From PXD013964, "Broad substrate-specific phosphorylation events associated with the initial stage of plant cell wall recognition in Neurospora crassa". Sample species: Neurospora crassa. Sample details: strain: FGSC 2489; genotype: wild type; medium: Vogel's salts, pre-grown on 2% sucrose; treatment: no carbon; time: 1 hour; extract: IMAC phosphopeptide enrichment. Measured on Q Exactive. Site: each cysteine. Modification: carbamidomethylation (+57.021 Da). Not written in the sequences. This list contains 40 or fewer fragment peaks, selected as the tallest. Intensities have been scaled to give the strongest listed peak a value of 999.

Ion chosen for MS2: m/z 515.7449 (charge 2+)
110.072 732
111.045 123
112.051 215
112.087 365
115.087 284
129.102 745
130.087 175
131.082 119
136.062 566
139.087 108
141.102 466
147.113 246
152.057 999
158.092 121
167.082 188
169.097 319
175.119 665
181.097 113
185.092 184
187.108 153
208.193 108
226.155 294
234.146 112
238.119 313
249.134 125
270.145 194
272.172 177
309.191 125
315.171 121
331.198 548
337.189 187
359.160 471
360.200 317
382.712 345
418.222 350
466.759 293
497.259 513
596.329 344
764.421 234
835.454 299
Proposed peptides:
1) PAS[Phospho]VVHGQR | 99%
Mods: phosphorylation on S3
Calculated monoisotopic mass: 1029.4757 Da
Precursor error: -0.4 ppm
Intensity explained: 46%
Cleavages seen: 5 of 8
Precursor neutral mass: 1029.475 Da
Peak assignments: y1 (175.119); y3 (360.200); y4 (497.259); y4 2+ (249.134); y5 (596.329); b2 (169.097); y1-NH3 (158.092); y7-H3PO4 (764.421); y7-H3PO4 2+ (382.712); y8-H3PO4 (835.454); b3-H3PO4 (238.119); b4-H3PO4 (337.189); a2 (141.102); parent-H3PO4 2+ (466.759); imm(H) (110.072); imm(R-NH3) (112.087)